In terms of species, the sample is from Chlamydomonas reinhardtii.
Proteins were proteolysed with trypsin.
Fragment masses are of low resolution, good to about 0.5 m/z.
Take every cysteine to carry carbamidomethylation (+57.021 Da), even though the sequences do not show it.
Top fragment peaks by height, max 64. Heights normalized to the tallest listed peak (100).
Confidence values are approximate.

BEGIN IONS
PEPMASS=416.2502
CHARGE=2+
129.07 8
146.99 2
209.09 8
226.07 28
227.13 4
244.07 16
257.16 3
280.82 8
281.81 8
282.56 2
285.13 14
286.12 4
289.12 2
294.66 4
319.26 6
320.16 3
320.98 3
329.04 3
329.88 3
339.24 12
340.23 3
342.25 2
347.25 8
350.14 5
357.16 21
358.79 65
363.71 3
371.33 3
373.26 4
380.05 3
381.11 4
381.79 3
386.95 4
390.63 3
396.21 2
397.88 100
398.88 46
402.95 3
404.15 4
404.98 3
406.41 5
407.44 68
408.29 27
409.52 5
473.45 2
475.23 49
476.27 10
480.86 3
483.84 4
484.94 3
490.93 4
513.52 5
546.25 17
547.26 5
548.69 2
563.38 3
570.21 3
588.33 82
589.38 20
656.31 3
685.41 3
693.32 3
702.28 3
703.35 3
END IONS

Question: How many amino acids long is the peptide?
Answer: It has 8 residues.

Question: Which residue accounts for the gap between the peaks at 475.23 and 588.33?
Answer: The residue mass of leucine or isoleucine (L/I) is 113.08, which matches the gap of 113.10.

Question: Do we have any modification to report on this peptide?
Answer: None.

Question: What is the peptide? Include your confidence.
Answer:
1. DKIGVTAK | very strong, 98%

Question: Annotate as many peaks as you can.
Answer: 146.99 [y1+] | 319.26 [y3+] | 475.23 [y5+] | 588.33 [y6+] | 358.79 [y7++] | 244.07 [b2+] | 357.16 [b3+] | 685.41 [b7+] | 129.07 [y1-H2O+] | 226.07 [b2-H2O+] | 339.24 [b3-H2O+] | 396.21 [b4-H2O+] | 407.44 [p-H2O++] | 476.27 [y5+ 13C] | 589.38 [y6+ 13C]

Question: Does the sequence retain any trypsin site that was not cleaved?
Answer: Count: 1. Location: after K2.